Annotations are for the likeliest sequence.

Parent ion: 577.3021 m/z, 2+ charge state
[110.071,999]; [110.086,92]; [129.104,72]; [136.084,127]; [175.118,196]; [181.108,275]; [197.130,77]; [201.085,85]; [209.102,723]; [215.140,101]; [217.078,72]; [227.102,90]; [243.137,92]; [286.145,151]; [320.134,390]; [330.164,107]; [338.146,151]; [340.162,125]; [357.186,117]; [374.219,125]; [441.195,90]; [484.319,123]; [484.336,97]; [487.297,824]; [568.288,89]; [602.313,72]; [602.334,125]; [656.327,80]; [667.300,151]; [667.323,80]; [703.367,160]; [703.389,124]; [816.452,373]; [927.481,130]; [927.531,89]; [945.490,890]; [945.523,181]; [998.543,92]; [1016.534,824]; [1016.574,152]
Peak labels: immonium H = 110.071, y1 = 175.118, a2 = 181.108, int AE = 201.085, b2 = 209.102, int LT = 215.140, b3-H2O = 320.134, int LTD = 330.164, b3 = 338.146, y3-NH3 = 357.186, y3 = 374.219, y4 = 487.297, prec-H2O^2+ = 568.288, y5 = 602.334, b6 = 667.300, y6 = 703.367, y7 = 816.452, y8-H2O = 927.481, y8 = 945.490, y9 = 1016.534
Interpretation: HAELTDLAQR
Confidence: high, 99%
Formula: C48H80N16O17
Intensity explained: 77%
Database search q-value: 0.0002
From protein: RIMS-binding protein 3 (Rimbp3, Q3V0F0)
Position in protein: 404-413
Stretches of unproven order: A8-Q9

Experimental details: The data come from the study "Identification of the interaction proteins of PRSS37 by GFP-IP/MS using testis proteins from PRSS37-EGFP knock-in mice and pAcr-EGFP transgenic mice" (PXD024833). The sample was prepared from Mus musculus. The study seeks interaction partners of the testis serine protease PRSS37. GFP immunoprecipitations from testis lysates of PRSS37-EGFP knock-in heterozygous mice (three) were compared with those from pAcr-EGFP transgenic mice (three), which served as negative controls for nonspecific binding to anti-GFP beads. Digested with trypsin. Spectra from TripleTOF 5600.